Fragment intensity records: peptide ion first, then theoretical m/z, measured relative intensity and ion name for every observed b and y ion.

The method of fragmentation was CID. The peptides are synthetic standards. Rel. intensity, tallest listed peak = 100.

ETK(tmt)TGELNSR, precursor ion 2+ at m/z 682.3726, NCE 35
231.098	1	b2
262.151	2	y2
338.175	1	y6++
376.194	2	y3
438.237	5	b6++
489.278	30	y4
494.779	4	b7++
551.801	5	b8++
567.327	21	y8++
588.355	13	b3
595.317	11	b9++
618.321	100	y5
675.342	15	y6
689.403	3	b4
746.425	8	b5
776.390	12	y7
875.467	28	b6
988.551	9	b7
1102.594	10	b8
1133.648	2	y8
1189.626	19	b9

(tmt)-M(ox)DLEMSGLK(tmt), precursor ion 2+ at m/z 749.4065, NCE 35
376.276	54	y1
377.206	17	b1
489.360	9	y2
492.233	37	b2
546.381	30	y3
561.307	1	y8++
605.317	34	b3
633.413	37	y4
734.359	20	b4
764.454	57	y5
865.400	13	b5
893.496	44	y6
952.432	9	b6
1006.580	100	y7
1009.453	8	b7
1121.607	29	y8
1122.537	30	b8

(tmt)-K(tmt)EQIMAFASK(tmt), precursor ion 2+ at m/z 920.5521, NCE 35
376.276	46	y1
463.308	82	y2
498.791	1	y7++
534.345	62	y3
544.831	17	b5++
580.349	27	b6++
587.428	71	b1
653.883	19	b7++
681.413	73	y4
689.402	30	b8++
716.471	81	b2
732.918	10	b9++
752.450	81	y5
844.529	93	b3
883.491	100	y6
957.613	76	b4
996.575	52	y7
1088.654	90	b5
1124.634	65	y8
1159.691	92	b6
1253.676	82	y9
1306.759	84	b7
1377.797	69	b8
1464.828	30	b9

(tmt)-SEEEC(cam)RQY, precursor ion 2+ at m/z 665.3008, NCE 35
310.140	3	y2
313.639	2	y4++
317.202	11	b1
378.161	2	y5++
442.682	3	y6++
446.245	28	b2
466.241	9	y3
510.735	81	b6++
574.764	67	b7++
575.287	95	b3
626.271	97	y4
704.330	100	b4
755.314	30	y5
864.361	23	b5
884.357	23	y6
1013.399	8	y7
1020.462	8	b6

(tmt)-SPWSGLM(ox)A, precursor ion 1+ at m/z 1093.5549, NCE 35
317.202	3	b1
350.174	1	y3
494.228	5	y5
600.334	24	b3
680.307	2	y6
687.366	28	b4
744.388	28	b5
777.360	87	y7
857.472	100	b6
1004.507	52	b7

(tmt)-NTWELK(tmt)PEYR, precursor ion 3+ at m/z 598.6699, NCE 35
175.119	2	y1
338.182	73	y2
344.213	4	b1
445.261	3	b2
461.271	1	y5++
517.813	30	y6++
564.278	13	y4
582.335	3	y7++
615.866	62	b6++
631.340	3	b3
664.392	4	b7++
675.374	4	y8++
725.898	5	y9++
728.914	100	b8++
760.383	13	b4
810.445	16	b9++
873.467	3	b5

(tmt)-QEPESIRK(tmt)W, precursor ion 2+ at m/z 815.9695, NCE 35
358.229	24	b1
416.274	1	y4++
459.790	20	y5++
487.271	66	b2
535.296	6	b7++
562.355	15	y2
572.837	55	y7++
584.324	3	b3
637.359	4	y8++
713.367	48	b4
718.456	12	y3
800.399	9	b5
831.540	4	y4
913.483	6	b6
918.572	36	y5
1047.615	3	y6
1069.584	12	b7
1144.668	100	y7
1273.710	21	y8

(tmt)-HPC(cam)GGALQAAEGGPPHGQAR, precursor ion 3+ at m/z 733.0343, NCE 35
284.651	5	y5++
312.660	2	b3++
333.178	2	y6++
341.171	1	b4++
367.229	24	b1
369.681	11	b5++
374.215	3	y3
381.704	28	y7++
405.200	40	b6++
410.215	4	y8++
431.236	18	y4
438.725	20	y9++
461.742	15	b7++
464.282	1	b2
503.247	4	y10++
525.771	82	b8++
538.765	6	y11++
561.290	100	b9++
568.295	7	y5
574.284	6	y12++
596.808	30	b10++
624.313	3	b3
638.313	8	y13++
661.330	30	b11++
665.348	26	y6
681.334	7	b4
689.840	26	b12++
694.855	7	y14++
718.351	34	b13++
738.355	2	b5
758.884	1	y16++
762.401	46	y7
766.878	5	b14++
787.395	2	y17++
809.393	14	b6
815.404	1	b15++
819.422	23	y8
867.410	2	y18++
876.443	59	y9
883.933	26	b16++
912.444	3	b17++
915.937	53	y19++
922.477	19	b7
976.473	16	b18++
1005.486	33	y10
1011.992	24	b19++
1050.535	10	b8
1076.523	22	y11
1121.572	5	b9
1147.560	14	y12
1192.609	2	b10
1321.652	5	b11
1378.673	4	b12
1435.695	10	b13

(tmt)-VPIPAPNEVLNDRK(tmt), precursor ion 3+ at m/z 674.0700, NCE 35
266.692	5	y2++
329.239	18	b1
376.276	2	y1
487.303	6	y6++
532.377	4	y2
539.375	5	b3
657.372	9	y9++
707.465	4	b5
741.417	69	y11++
797.959	4	y12++
846.486	100	y13++
874.531	1	y5
1047.604	2	b8
1313.737	3	y9
1481.827	2	y11
1488.826	1	b12

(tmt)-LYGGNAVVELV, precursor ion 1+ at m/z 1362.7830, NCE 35
506.318	5	b2
563.339	2	b3
620.361	3	b4
734.403	16	b5
805.441	39	b6
904.509	70	b7
1003.577	69	b8
1020.536	3	y10
1132.620	96	b9
1245.704	100	b10

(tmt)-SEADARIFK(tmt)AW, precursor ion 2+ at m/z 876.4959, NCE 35
317.202	3	b1
430.227	1	b6++
446.245	11	b2
447.276	3	y5++
517.282	6	b3
525.327	1	y6++
560.845	62	y7++
618.359	3	y8++
632.309	100	b4
633.392	37	y3
653.877	17	y9++
703.346	3	b5
718.398	4	y10++
738.932	50	b9++
774.451	65	b10++
780.461	10	y4
859.447	30	b6
893.545	9	y5
972.531	3	b7
1049.646	3	y6
1119.600	5	b8
1120.683	95	y7
1235.710	4	y8
1306.747	6	y9
1435.790	2	y10